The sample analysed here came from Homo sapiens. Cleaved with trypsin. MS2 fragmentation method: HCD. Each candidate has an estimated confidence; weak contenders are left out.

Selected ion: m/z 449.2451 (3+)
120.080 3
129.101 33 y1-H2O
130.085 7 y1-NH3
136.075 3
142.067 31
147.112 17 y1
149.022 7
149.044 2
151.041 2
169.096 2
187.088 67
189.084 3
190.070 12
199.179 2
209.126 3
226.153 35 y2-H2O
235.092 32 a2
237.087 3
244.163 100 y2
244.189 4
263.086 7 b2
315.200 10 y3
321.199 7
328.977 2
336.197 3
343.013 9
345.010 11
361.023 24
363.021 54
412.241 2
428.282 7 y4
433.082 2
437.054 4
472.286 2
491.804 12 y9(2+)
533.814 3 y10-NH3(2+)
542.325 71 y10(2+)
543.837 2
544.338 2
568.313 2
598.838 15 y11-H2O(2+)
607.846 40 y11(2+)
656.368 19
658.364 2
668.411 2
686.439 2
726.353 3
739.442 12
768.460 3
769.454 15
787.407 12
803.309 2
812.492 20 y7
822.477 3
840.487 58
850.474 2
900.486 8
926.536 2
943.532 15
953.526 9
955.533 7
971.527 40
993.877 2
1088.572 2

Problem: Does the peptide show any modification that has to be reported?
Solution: No modifications to list.

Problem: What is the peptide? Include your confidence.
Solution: MMTGLRVELAPK - 99%

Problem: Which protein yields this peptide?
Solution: Glycosaminoglycan xylosylkinase (FAM20B, O75063), residues 44 to 55.